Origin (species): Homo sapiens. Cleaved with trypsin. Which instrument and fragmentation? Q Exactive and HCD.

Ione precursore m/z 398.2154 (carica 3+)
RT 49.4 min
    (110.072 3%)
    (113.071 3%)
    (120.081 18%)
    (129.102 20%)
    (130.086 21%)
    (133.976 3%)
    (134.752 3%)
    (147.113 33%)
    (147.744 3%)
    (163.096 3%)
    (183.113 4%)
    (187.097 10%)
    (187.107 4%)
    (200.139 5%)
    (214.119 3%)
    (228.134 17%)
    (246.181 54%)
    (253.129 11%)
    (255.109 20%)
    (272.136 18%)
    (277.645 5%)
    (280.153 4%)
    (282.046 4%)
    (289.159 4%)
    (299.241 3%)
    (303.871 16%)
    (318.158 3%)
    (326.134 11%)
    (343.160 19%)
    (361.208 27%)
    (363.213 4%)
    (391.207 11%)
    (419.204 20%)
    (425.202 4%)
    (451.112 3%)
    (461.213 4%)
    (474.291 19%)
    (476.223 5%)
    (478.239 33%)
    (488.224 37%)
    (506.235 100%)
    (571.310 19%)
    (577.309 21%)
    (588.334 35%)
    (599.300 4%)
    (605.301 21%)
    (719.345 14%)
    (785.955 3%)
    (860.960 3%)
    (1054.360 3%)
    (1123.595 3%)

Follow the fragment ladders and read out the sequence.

The precursor m/z of 398.2154 at charge 3+ translates to a neutral mass of 1191.624 Da.

Reading from the C-terminal end, the y series starts at water plus a proton (19.018):
y1 147.113: +128.095 = K
y2 246.181: +99.068 = V
y3 361.208: +115.027 = D
y4 474.291: +113.083 = L/I
y5 588.334: +114.043 = N
Taking the last y ion from MH+ leaves 604.30 = residues left unassigned

The b ladder begins at 1.007 (a proton) and is read from the N-terminus:
b2 272.136: +271.129 = possibly D + R (order not shown)
b3 419.204: +147.068 = F
b4 506.235: +87.031 = S
b5 605.301: +99.066 = V
b6 719.345: +114.044 = N

Combined: {271.129}FSVNLDVK. These steps give only the mass of each gap. Read L as L or I.

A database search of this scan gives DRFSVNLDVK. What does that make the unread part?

271.129: DR, 271.128 by calculation
Peptide mass: 1191.625 Da (calculated).

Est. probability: 99%
Ion assignments: 120.08 imm F, 129.10 y_1-H2O, 130.09 y_1-NH3, 147.11 y_1, 187.11 int SV, 200.14 int NL-CO, 214.12 int VN, 228.13 int NL, 246.18 y_2, 255.11 b_2-NH3, 272.14 b_2, 343.16 int NLD, 361.21 y_3, 391.21 a_3, 419.20 b_3, 474.29 y_4, 478.24 a_4, 488.22 b_4-H2O, 506.24 b_4, 571.31 y_5-NH3, 577.31 a_5, 588.33 y_5, 605.30 b_5, 719.35 b_6